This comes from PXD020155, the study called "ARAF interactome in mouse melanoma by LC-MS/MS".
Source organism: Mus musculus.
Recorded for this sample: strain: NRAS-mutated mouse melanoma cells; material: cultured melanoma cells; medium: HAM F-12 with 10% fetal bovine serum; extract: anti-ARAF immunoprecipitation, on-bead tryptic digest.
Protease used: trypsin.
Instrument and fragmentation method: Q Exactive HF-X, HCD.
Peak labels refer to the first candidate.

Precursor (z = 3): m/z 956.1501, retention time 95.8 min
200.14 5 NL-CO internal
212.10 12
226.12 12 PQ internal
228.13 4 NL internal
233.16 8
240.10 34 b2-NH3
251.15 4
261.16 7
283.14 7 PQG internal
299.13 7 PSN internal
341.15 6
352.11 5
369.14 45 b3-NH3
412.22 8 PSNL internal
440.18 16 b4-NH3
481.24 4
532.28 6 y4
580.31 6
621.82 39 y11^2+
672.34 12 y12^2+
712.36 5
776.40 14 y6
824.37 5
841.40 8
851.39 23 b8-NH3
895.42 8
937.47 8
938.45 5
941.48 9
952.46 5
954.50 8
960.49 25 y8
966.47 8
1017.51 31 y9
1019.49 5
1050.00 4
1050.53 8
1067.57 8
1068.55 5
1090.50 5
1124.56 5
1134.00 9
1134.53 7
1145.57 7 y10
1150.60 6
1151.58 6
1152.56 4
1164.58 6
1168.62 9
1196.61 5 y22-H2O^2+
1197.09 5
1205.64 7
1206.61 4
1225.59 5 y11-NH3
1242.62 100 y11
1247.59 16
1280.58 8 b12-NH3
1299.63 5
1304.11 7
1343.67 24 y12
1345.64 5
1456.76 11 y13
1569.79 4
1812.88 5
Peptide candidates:
  QQEAPSNLSVNELLTPQGPSPFTQQR, probability 90%
Mods: none; Precursor error: +1.0 ppm; Explained intensity: 63%; Cleavages seen: 8 of 25; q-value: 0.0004; Residues whose order the peaks leave open: Q1-L13, P19-S20, P21-F22, T23-R26